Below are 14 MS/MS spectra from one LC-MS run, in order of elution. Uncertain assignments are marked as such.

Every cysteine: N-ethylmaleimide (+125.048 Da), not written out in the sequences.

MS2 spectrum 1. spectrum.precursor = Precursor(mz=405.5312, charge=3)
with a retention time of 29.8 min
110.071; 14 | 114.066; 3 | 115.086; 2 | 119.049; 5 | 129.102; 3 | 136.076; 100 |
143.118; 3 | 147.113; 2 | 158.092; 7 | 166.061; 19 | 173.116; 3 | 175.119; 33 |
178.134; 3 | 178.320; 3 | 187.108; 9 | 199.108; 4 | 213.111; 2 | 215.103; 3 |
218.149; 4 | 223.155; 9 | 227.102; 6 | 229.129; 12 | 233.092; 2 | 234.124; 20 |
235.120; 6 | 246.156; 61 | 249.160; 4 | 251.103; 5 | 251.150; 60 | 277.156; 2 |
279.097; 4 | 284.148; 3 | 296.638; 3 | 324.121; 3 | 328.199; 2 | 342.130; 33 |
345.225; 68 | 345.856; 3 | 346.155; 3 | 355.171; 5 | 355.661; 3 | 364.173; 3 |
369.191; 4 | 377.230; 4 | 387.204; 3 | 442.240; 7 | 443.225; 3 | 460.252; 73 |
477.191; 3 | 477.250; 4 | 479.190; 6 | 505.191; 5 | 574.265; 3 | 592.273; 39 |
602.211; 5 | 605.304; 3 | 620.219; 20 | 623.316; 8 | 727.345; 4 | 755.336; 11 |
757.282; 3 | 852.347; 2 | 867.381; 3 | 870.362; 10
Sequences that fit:
* IHPEDYDVAR, firm, 99%
Monoisotopic mass: 1213.5728 Da
Order not shown by the fragments: I1-H2
Ions assigned: 110.071 is immonium H, 136.076 is immonium Y, 158.092 is y1-NH3, 173.116 is y3++, 175.119 is y1, 187.108 is int(DV-CO), 199.108 is int(PE-CO), 215.103 is int(DV), 223.155 is a2, 227.102 is int(PE), 229.129 is y2-NH3, 235.120 is int(HP), 246.156 is y2, 251.103 is int(DY-CO), 251.150 is b2, 279.097 is int(DY), 296.638 is b5++, 324.121 is int(PED-H2O), 328.199 is y3-NH3, 342.130 is int(PED), 345.225 is y3, 442.240 is y4-H2O, 443.225 is y4-NH3, 460.252 is y4, 477.250 is b4, 479.190 is int(HPED), 505.191 is int(PEDY), 574.265 is b5-H2O, 592.273 is b5, 605.304 is y5-H2O, 620.219 is int(PEDYD), 623.316 is y5, 727.345 is a6, 755.336 is b6, 852.347 is b7-H2O, 867.381 is y7, 870.362 is b7

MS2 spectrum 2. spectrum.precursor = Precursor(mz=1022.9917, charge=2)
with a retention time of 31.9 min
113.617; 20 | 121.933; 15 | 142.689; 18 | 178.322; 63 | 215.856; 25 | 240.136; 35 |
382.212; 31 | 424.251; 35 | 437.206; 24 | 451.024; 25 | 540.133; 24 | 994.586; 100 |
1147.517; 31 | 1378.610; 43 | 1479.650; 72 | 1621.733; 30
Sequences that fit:
* LPAAAAATGSSGAGTAEGGAAEEK, tentative, 60%
Ions assigned: 424.251 is b5, 1147.517 is y13, 1378.610 is y16, 1479.650 is y17, 1621.733 is y19

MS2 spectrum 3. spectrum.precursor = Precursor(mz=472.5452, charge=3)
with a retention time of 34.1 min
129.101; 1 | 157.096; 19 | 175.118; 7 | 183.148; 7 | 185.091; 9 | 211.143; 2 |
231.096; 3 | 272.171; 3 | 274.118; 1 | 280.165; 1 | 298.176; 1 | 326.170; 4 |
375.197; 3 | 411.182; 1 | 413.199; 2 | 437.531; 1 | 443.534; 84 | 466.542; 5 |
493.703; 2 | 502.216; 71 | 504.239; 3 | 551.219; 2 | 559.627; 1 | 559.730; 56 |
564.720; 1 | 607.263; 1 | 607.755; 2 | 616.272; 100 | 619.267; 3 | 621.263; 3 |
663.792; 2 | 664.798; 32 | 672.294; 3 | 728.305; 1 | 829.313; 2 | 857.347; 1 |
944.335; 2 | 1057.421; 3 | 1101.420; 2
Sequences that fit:
* SPLDCRDEAER, firm, 99%
Monoisotopic mass: 1414.6147 Da
Order not shown by the fragments: C5-R6, A9-E10
Ions assigned: 157.096 is a2, 175.118 is y1, 183.148 is int(PL-CO), 185.091 is b2, 211.143 is int(PL), 280.165 is b3-H2O, 298.176 is b3, 326.170 is int(PLD), 375.197 is y3, 411.182 is y9+++, 413.199 is b4, 443.534 is y10+++, 466.542 is parent-H2O+++, 493.703 is y7-NH3++, 502.216 is y7++, 504.239 is y4, 551.219 is y8-NH3++, 559.730 is y8++, 607.263 is y9-H2O++, 607.755 is y9-NH3++, 616.272 is y9++, 619.267 is y5, 621.263 is b10++, 664.798 is y10++, 1101.420 is y8-NH3

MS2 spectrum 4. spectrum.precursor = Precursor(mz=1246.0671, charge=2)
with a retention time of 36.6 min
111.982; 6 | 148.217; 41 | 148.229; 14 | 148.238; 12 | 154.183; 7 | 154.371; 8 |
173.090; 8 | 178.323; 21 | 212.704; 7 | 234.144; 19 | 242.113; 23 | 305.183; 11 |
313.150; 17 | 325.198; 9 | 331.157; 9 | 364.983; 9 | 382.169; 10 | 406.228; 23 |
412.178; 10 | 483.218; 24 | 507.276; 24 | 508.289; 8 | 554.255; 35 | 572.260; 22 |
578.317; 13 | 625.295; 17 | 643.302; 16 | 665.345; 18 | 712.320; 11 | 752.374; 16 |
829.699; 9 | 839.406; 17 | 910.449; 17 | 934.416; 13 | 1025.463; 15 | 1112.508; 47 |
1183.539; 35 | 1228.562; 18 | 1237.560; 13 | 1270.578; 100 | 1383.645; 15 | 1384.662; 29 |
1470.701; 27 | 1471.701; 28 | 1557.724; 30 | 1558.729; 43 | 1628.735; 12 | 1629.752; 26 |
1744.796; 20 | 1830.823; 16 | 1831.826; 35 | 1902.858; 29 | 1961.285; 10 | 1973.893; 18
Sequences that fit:
* ASTASTAASDASSISASDASSSATTASK, firm, 99%
Monoisotopic mass: 2490.1205 Da
Order not shown by the fragments: A1-A4, S5-A8, S9-D10, S27-K28
Ions assigned: 173.090 is int(TA), 234.144 is y2, 242.113 is b3-H2O, 305.183 is y3, 313.150 is b4-H2O, 331.157 is b4, 406.228 is y4, 507.276 is y5, 572.260 is b7-H2O, 578.317 is y6, 643.302 is b8-H2O, 665.345 is y7, 752.374 is y8, 839.406 is y9, 910.449 is y10, 934.416 is b11, 1025.463 is y11, 1112.508 is y12, 1183.539 is y13, 1237.560 is parent-NH3++, 1270.578 is y14, 1383.645 is y15, 1470.701 is y16, 1471.701 is y16 M+1, 1557.724 is y17, 1558.729 is y17 M+1, 1628.735 is y18, 1830.823 is y20, 1831.826 is y20 M+1

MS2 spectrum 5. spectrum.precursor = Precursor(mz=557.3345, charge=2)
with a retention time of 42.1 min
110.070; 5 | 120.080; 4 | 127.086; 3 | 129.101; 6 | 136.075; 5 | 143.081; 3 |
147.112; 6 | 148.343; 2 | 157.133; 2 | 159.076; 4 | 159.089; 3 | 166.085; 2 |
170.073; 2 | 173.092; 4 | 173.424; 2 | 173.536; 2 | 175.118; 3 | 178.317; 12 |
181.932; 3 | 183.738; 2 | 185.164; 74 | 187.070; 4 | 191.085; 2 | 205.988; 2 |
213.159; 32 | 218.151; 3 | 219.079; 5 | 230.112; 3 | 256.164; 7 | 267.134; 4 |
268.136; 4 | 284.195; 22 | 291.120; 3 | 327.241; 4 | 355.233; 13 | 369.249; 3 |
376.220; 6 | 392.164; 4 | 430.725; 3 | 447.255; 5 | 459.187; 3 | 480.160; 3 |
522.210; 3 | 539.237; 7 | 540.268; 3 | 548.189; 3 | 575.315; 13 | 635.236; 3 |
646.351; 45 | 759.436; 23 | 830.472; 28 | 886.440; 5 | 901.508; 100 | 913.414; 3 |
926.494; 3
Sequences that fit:
* VIAALAQASAAK, firm, 99%
Monoisotopic mass: 1112.6554 Da
Order not shown by the fragments: V1-I2, S9-A10
Ions assigned: 129.101 is y1-H2O, 143.081 is int(AA), 147.112 is y1, 159.076 is int(AS), 185.164 is a2, 213.159 is b2, 218.151 is y2, 230.112 is int(ASA), 256.164 is int(IAA), 284.195 is b3, 327.241 is a4, 355.233 is b4, 369.249 is int(IAAL), 376.220 is y4, 447.255 is y5, 575.315 is y6, 646.351 is y7, 759.436 is y8, 830.472 is y9, 901.508 is y10

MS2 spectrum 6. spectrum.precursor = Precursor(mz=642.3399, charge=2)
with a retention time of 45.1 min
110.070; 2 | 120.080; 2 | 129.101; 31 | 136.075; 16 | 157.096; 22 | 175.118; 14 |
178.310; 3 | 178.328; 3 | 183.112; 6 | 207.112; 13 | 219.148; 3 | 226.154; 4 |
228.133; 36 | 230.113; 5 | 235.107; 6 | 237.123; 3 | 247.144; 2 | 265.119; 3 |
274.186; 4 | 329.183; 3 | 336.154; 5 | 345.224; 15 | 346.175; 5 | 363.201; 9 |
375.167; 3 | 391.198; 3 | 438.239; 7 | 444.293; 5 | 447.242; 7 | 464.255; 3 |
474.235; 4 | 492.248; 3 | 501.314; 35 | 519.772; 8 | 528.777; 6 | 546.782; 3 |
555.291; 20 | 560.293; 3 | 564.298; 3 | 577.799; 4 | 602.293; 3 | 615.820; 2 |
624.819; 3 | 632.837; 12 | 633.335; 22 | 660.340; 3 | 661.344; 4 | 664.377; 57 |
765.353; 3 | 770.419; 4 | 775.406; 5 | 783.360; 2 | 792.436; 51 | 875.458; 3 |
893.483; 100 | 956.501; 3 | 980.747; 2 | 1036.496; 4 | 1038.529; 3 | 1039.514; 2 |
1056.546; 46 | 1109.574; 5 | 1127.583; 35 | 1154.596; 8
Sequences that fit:
* GVAYTQYGVAVR, firm, 99%
Monoisotopic mass: 1282.6670 Da
Order not shown by the fragments: G1-V2
Ions assigned: 129.101 is a2, 136.075 is immonium Y, 157.096 is b2, 175.118 is y1, 207.112 is int(AY-CO), 228.133 is b3, 230.113 is int(TQ), 235.107 is int(AY), 237.123 is int(YT-CO), 265.119 is int(YT), 274.186 is y2, 336.154 is int(AYT), 345.224 is y3, 363.201 is a4, 391.198 is b4, 438.239 is y8-H2O++, 444.293 is y4, 447.242 is y8++, 474.235 is b5-H2O, 492.248 is b5, 501.314 is y5, 519.772 is y9-H2O++, 528.777 is y9++, 555.291 is y10-H2O++, 564.298 is y10++, 602.293 is b6-H2O, 633.335 is parent-H2O++, 664.377 is y6, 765.353 is b7-H2O, 775.406 is y7-NH3, 783.360 is b7, 792.436 is y7, 893.483 is y8, 1038.529 is y9-H2O, 1039.514 is y9-NH3, 1056.546 is y9, 1127.583 is y10

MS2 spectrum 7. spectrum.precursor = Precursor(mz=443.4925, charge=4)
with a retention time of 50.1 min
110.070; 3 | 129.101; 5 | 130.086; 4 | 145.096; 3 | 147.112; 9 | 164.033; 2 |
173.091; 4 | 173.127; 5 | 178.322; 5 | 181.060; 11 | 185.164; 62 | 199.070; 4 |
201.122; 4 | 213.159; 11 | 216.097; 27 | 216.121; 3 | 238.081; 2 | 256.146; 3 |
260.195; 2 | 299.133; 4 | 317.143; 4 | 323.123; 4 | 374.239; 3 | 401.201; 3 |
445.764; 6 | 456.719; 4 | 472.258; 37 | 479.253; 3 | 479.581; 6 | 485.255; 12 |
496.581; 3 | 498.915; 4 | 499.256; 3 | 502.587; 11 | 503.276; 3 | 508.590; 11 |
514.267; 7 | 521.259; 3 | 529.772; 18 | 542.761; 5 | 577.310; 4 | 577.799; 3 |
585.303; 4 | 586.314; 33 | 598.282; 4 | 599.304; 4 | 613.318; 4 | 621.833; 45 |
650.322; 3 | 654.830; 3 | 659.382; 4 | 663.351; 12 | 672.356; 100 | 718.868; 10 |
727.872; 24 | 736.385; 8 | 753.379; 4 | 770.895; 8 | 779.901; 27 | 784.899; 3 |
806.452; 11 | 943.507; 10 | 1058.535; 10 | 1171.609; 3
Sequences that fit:
* VISQTALDHFRENLK, firm, 99%
Monoisotopic mass: 1769.9424 Da
Order not shown by the fragments: V1-I2
Ions assigned: 110.070 is immonium H, 129.101 is y1-H2O, 130.086 is y1-NH3, 145.096 is int(TA-CO), 147.112 is y1, 173.091 is int(TA), 173.127 is int(IS-CO), 185.164 is a2, 201.122 is int(IS), 213.159 is b2, 216.097 is int(SQ), 260.195 is y2, 299.133 is int(SQT-H2O), 317.143 is int(SQT), 374.239 is y3, 401.201 is int(TALD), 472.258 is y7++, 503.276 is y4, 521.259 is y8-NH3++, 529.772 is y8++, 577.310 is y9-H2O++, 577.799 is y9-NH3++, 586.314 is y9++, 613.318 is y10-NH3++, 621.833 is y10++, 659.382 is y5, 663.351 is y11-H2O++, 672.356 is y11++, 727.872 is y12-NH3++, 736.385 is y12++, 770.895 is y13-H2O++, 779.901 is y13++, 806.452 is y6, 943.507 is y7, 1058.535 is y8, 1171.609 is y9

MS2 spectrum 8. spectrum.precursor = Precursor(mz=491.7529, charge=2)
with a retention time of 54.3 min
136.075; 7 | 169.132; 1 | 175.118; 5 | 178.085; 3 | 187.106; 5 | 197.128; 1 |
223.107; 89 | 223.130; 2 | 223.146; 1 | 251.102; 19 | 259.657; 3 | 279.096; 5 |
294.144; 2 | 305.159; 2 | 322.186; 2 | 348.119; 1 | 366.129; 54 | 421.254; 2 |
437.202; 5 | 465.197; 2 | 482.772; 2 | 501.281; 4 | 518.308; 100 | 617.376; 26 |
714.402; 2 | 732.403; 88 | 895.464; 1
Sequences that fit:
* SYDVPVFR, firm, 99%
Monoisotopic mass: 981.4920 Da
Order not shown by the fragments: none
Ions assigned: 136.075 is immonium Y, 169.132 is int(VP-CO), 175.118 is y1, 197.128 is int(VP), 223.107 is a2, 251.102 is b2, 259.657 is y4++, 279.096 is int(YD), 305.159 is y2-NH3, 322.186 is y2, 348.119 is b3-H2O, 366.129 is b3, 421.254 is y3, 437.202 is a4, 465.197 is b4, 501.281 is y4-NH3, 518.308 is y4, 617.376 is y5, 732.403 is y6, 895.464 is y7

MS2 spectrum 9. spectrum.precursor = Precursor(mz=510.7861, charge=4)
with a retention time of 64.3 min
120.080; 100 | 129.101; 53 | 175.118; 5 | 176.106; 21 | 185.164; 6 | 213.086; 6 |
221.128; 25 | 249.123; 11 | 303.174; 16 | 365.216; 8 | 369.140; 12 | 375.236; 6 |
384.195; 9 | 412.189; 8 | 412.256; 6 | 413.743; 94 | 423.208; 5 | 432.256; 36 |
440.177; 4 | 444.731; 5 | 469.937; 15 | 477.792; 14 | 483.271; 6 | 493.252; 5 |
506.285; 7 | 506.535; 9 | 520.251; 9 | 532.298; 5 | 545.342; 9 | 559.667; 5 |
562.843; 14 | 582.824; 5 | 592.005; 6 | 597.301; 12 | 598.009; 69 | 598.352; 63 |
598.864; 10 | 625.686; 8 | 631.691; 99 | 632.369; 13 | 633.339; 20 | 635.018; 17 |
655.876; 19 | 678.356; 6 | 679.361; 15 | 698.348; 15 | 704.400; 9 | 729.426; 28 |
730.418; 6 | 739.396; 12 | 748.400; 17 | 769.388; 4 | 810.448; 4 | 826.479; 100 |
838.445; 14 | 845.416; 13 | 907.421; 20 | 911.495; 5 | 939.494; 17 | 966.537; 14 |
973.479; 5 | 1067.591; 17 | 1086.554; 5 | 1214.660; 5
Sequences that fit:
* FTDRLPDAGLKPPSLGSLR, firm, 99%
Monoisotopic mass: 2039.1164 Da
Order not shown by the fragments: S17-L18
Ions assigned: 120.080 is immonium F, 175.118 is y1, 213.086 is int(PD), 221.128 is a2, 249.123 is b2, 365.216 is y7++, 375.236 is y3, 413.743 is y8++, 423.208 is b7++, 432.256 is y4, 469.937 is y14+++, 477.792 is y9++, 506.285 is parent-H2O++++, 506.535 is parent-NH3++++, 520.251 is b4, 545.342 is y5, 559.667 is y16+++, 562.843 is y11++, 598.009 is y17+++, 631.691 is y18+++, 632.369 is y6, 633.339 is b5, 655.876 is y13++, 704.400 is y14++, 729.426 is y7, 739.396 is b14-H2O++, 748.400 is b14++, 826.479 is y8, 845.416 is b7, 973.479 is b9, 1086.554 is b10, 1214.660 is b11

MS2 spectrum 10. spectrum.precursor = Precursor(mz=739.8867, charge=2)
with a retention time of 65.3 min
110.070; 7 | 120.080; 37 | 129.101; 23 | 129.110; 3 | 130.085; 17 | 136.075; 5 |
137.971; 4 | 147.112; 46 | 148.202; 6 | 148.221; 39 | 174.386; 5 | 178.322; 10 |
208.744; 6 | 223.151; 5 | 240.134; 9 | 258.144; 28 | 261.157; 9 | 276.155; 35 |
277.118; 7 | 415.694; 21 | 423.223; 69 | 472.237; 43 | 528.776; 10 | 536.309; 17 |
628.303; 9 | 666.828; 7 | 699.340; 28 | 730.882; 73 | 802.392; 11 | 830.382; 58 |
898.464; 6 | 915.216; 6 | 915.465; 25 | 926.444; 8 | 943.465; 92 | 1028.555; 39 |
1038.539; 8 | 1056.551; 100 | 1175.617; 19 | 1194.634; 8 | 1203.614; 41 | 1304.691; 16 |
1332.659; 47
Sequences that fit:
* QRDEVAMLIFEK, firm, 99%
Monoisotopic mass: 1477.7599 Da
Order not shown by the fragments: Q1-V5
Ions assigned: 120.080 is immonium F, 129.101 is y1-H2O, 130.085 is y1-NH3, 147.112 is y1, 258.144 is y2-H2O, 276.155 is y2, 277.118 is int(FE), 415.694 is b7++, 423.223 is y3, 472.237 is b8++, 528.776 is b9++, 536.309 is y4, 628.303 is b5, 666.828 is b11++, 699.340 is b6, 730.882 is parent-H2O++, 830.382 is b7, 915.465 is a8, 926.444 is b8-NH3, 943.465 is b8, 1028.555 is a9, 1038.539 is b9-H2O, 1056.551 is b9, 1175.617 is a10, 1203.614 is b10, 1332.659 is b11

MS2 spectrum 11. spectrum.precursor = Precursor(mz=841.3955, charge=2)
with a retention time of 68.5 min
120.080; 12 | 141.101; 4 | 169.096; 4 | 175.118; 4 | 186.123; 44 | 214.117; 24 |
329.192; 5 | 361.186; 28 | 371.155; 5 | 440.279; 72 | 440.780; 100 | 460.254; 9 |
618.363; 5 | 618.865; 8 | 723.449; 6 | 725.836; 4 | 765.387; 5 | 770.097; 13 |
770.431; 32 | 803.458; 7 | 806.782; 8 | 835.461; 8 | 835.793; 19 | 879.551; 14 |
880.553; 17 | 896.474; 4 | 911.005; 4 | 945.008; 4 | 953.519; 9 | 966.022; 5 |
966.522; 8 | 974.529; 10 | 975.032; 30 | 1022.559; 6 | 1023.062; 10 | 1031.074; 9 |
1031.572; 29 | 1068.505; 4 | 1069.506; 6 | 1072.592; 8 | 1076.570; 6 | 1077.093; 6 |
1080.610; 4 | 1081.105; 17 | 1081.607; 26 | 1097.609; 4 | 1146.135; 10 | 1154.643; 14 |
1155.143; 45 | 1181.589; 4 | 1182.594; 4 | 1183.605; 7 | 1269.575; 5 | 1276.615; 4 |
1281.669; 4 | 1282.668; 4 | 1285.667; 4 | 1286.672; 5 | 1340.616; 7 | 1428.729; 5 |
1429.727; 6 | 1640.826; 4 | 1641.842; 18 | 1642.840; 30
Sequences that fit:
* NVQAEEM[+15.9949]VEFASGVR, good, 90%
Monoisotopic mass: 1680.7777 Da
Order not shown by the fragments: N1-V2, E5-V8, E9-V14
Ions assigned: 120.080 is immonium F, 175.118 is y1, 186.123 is a2, 214.117 is b2, 725.836 is y13-H2O++, 765.387 is y7, 1269.575 is y11, 1276.615 is y12-CH4SO, 1340.616 is y12
Likely interfering peptide: NVFVIGATNRPDQIDPALLRPGR/3 at m/z 840.47, with 329.192 is y3, 361.186 is b3, 460.254 is b4, 879.551 is y8, 1072.592 is b10, 1640.826 is b15

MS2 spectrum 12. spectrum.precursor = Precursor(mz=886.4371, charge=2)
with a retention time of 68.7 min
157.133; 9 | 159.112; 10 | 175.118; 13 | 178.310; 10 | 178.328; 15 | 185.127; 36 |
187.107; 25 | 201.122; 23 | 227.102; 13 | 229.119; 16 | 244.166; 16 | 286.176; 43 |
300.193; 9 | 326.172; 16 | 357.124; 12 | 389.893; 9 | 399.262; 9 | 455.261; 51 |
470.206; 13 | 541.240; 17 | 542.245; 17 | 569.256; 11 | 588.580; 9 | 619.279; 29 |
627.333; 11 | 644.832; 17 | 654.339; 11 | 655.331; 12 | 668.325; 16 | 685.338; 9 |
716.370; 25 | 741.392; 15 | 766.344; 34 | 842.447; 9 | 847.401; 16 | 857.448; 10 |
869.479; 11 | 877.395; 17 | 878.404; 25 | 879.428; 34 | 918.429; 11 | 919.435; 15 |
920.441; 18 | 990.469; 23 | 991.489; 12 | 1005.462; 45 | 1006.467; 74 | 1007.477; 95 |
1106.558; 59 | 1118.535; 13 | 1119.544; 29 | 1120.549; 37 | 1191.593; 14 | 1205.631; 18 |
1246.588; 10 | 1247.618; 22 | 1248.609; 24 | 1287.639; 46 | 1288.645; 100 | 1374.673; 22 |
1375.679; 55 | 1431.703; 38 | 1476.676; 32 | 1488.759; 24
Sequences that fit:
* IALCGAISAYNDPNPK, good, 90%
Monoisotopic mass: 1770.8611 Da
Order not shown by the fragments: I1-A2, L3-C4, G5-A6, Y10-D12, P13-N14, P15-K16
Ions assigned: 157.133 is a2, 185.127 is b2, 244.166 is y2, 455.261 is y4, 654.339 is b6, 847.401 is y7, 918.429 is y8, 1005.462 is y9, 1118.535 is y10, 1246.588 is y12

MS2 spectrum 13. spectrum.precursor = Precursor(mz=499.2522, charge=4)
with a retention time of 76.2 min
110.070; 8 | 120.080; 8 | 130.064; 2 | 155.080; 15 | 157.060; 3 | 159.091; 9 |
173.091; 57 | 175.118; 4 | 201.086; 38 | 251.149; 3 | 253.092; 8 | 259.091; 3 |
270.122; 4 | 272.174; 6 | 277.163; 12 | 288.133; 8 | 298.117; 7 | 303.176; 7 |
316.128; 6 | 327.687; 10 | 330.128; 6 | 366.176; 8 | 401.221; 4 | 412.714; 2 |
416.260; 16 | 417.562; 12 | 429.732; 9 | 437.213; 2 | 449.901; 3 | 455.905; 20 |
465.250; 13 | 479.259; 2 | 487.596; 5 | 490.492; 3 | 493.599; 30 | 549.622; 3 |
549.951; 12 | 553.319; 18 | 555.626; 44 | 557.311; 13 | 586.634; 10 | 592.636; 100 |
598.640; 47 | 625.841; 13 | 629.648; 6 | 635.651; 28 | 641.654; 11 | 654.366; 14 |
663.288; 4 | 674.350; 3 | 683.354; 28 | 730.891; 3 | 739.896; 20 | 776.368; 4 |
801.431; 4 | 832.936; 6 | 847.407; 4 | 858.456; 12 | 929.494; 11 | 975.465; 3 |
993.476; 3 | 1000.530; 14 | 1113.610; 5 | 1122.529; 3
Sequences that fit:
* AEEWIDHLAAGFTHLQR, firm, 99%
Monoisotopic mass: 1992.9806 Da
Order not shown by the fragments: none
Ions assigned: 110.070 is immonium H, 120.080 is immonium F, 159.091 is immonium W, 173.091 is a2, 175.118 is y1, 201.086 is b2, 251.149 is int(HL), 253.092 is int(DH), 259.091 is int(EE), 277.163 is y4++, 288.133 is int(EW-CO), 298.117 is int(EW-H2O), 303.176 is y2, 316.128 is int(EW), 327.687 is y5++, 330.128 is b3, 366.176 is int(IDH), 401.221 is y6++, 416.260 is y3, 417.562 is y11+++, 429.732 is y7++, 437.213 is int(DHLA), 455.905 is y12+++, 465.250 is y8++, 479.259 is int(IDHL), 493.599 is y13+++, 553.319 is y4, 555.626 is y14+++, 557.311 is y10++, 598.640 is y15+++, 625.841 is y11++, 641.654 is y16+++, 654.366 is y5, 674.350 is y12-H2O++, 683.354 is y12++, 730.891 is y13-H2O++, 739.896 is y13++, 801.431 is y6, 832.936 is y14++, 858.456 is y7, 929.494 is y8, 1000.530 is y9, 1113.610 is y10

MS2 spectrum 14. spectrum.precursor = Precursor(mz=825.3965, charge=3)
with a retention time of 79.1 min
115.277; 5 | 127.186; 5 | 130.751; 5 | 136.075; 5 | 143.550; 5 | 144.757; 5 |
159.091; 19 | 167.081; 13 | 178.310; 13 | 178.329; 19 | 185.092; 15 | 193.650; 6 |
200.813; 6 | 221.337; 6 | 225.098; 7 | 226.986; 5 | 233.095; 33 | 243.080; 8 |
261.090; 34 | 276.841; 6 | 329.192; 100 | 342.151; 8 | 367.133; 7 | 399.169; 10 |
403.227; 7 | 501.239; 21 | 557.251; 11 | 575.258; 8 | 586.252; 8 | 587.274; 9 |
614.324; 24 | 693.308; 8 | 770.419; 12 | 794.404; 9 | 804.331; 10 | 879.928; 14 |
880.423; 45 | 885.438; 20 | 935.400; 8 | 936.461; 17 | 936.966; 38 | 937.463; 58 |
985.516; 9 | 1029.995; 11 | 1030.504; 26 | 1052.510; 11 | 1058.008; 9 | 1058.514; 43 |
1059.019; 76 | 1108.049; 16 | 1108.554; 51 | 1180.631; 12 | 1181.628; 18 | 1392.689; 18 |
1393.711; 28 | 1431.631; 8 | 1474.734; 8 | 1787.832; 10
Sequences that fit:
* EMVGWIGDGHPDPVVDGVLGDPGR, good, 90%
Monoisotopic mass: 2473.1696 Da
Order not shown by the fragments: E1-M2, G4-W5, G7-H10, P11-D12, P13-V15, G17-V18, G20-D21, P22-R24
Ions assigned: 159.091 is immonium W, 233.095 is a2, 243.080 is b2-H2O, 261.090 is b2, 329.192 is y3, 342.151 is b3-H2O, 367.133 is int(GDGH), 399.169 is b4-H2O, 501.239 is y5, 614.324 is y6, 770.419 is y8, 879.928 is y18++, 885.438 is y9, 936.461 is y19++, 1058.008 is y21++, 1180.631 is y12, 1392.689 is y14

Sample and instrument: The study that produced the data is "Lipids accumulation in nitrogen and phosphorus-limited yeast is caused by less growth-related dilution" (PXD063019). Organisms in this study: Yarrowia lipolytica and Rhodotorula toruloides. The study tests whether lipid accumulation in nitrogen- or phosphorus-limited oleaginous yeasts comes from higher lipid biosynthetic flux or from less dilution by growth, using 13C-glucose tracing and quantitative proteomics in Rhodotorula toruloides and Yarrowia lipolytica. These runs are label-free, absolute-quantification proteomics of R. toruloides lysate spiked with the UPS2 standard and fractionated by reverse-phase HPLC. The digesting enzyme was trypsin. Dissociation method: HCD.